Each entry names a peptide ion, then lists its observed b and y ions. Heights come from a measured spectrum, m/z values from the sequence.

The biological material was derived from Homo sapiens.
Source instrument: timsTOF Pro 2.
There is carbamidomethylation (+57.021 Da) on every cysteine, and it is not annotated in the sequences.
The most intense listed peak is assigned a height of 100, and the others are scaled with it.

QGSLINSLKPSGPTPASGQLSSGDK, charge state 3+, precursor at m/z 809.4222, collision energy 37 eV
386.203	33	b4
396.198	42	y8^2+
406.193	28	y4
493.225	32	y5
499.287	21	b5
523.759	46	y11^2+
613.330	34	b6
622.810	28	y13^2+
651.320	29	y14^2+
690.878	38	b14^2+
700.362	19	b7
734.368	25	y7
743.363	36	y16^2+
774.923	27	b16^2+
791.389	27	y8
807.410	37	y17^2+
863.952	28	y18^2+
878.421	28	y9
907.468	45	y19^2+
941.541	17	b9
949.458	24	y10
964.490	100	y20^2+
1021.032	30	y21^2+
1046.511	25	y11
1077.574	34	y22^2+
1121.090	31	y23^2+
1182.648	8	b12
1244.612	16	y13
1301.633	22	y14
1380.748	22	b14
1485.718	19	y16

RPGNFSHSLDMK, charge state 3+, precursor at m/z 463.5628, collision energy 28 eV
278.153	43	y2
398.696	47	b7^2+
425.226	23	b4
442.212	52	b8^2+
506.264	26	y4
556.268	100	b10^2+
572.294	48	b5
593.296	28	y5
659.326	65	b6
730.355	30	y6
796.385	17	b7
1111.528	11	b10
1232.573	26	y11

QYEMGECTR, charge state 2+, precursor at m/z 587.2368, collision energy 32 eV
421.172	61	b3
436.197	81	y3
565.240	32	y4
622.261	100	y5
753.302	51	y6
882.344	46	y7
1045.408	30	y8

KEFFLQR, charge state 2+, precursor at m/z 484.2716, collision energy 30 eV
405.213	23	b3
416.262	33	y3
552.282	53	b4
563.330	38	y4
665.366	49	b5
710.398	91	y5
839.441	100	y6